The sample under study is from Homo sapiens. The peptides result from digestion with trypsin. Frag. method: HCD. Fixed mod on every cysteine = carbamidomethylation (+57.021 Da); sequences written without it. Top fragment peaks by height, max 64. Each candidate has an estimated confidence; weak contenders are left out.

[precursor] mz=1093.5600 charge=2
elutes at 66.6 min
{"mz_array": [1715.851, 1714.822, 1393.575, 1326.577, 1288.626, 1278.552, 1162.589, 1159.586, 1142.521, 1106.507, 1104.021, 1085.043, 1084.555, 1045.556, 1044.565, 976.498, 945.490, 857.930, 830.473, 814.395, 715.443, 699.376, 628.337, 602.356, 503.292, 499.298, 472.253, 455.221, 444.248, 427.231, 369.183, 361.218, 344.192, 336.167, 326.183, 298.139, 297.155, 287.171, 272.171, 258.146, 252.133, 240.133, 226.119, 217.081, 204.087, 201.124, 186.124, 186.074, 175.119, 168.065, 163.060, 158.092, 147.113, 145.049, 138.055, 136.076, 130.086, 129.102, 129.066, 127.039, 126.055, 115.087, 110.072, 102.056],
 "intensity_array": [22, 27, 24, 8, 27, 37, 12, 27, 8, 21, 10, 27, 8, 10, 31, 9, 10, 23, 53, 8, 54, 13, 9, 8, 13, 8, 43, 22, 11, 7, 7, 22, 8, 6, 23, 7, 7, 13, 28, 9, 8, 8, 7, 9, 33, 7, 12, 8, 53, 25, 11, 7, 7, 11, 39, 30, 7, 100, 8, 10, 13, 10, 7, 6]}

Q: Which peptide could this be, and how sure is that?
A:
1. TGKGQPSNKEDVDDLVSQLR - 99%

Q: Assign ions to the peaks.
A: 102.06 is imm. E; 158.09 is y1-NH3; 175.12 is y1; 287.17 is b3; 326.18 is b4-H2O; 344.19 is b4; 427.23 is int PSNK; 455.22 is b5-NH3; 472.25 is b5; 503.29 is y4; 602.36 is y5; 715.44 is y6; 830.47 is y7; 857.93 is y15++; 945.49 is y8; 1044.57 is y9; 1084.56 is parent-H2O++; 1085.04 is parent-NH3++; 1142.52 is b11; 1159.59 is y10; 1288.63 is y11

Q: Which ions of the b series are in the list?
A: b3, b4, b5 and b11.